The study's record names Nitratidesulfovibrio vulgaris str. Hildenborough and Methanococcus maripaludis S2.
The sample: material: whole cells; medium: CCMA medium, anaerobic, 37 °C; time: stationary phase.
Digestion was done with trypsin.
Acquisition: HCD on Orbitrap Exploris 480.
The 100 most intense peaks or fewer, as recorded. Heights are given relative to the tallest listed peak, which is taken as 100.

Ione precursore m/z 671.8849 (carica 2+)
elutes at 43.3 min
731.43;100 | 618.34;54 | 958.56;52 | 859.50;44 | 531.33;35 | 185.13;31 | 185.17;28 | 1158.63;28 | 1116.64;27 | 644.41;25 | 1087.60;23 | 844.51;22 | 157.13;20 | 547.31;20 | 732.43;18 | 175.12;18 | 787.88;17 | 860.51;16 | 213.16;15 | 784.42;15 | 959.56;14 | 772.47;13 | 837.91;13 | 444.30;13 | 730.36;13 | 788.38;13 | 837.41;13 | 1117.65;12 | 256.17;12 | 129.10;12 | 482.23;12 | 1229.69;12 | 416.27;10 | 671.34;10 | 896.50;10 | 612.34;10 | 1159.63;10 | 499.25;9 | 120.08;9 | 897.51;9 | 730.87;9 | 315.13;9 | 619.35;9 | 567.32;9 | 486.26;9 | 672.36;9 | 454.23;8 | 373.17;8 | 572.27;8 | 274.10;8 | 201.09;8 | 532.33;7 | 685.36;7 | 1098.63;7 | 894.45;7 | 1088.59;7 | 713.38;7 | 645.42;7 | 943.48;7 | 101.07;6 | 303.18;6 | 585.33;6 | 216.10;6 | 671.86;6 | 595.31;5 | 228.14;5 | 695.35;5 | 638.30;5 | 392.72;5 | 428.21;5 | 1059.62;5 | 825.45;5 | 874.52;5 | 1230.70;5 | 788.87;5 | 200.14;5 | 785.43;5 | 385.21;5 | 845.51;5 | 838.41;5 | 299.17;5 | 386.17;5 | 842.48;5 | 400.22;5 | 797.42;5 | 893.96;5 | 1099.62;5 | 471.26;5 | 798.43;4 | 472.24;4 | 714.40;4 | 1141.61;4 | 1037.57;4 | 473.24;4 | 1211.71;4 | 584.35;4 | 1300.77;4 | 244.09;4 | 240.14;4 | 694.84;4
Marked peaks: 175.12: y1 +R, 303.18: y2 +Q, 416.27: y3 +L, 547.31: y4 +M, 618.34: y5 +A, 731.43: y6 +L, 844.51: y7 +I, 958.56: y8 +N, 1087.60: y9 +E, 1158.63: y10 +A, 185.13: b2 +LA, 256.17: b3 +A, 385.21: b4 +E, 499.25: b5 +N, 612.34: b6 +I, 1141.61: y10-NH3, 482.23: b5-NH3, 595.31: b6-NH3, 157.13: a2, 471.26: a5, 200.14: internal NI-CO, 201.09: internal AE, 216.10: internal EN-CO, 228.14: internal NI, 244.09: internal EN, 315.13: internal AEN, 386.17: internal AAEN, 101.07: immonium Q, 619.35: y5 M+1, 732.43: y6 M+1, 845.51: y7 M+1, 959.56: y8 M+1, 1088.59: y9 M+1, 1159.63: y10 M+1
Rank 1: LAAENILAMLQR
Chance of being right: 99%
Chemical formula: C58H103N17O17S | Calculated mass: 1341.7439 Da | Share of listed intensity explained: 47% | Measured neutral mass: 1341.755 Da | Order taken from the database: L1-A2
Likely interfering peptide: IVSDAVQAIGTVSQLSGVLR [z=3] - 213.16: b2, 444.30: y4, 486.26: b5, 531.33: y5, 585.33: b6, 644.41: y6, 713.38: b7, 772.47: y7, 784.42: b8, 859.50: y8, 897.51: b9, 1059.62: y10, 1116.64: y11, 1300.77: y13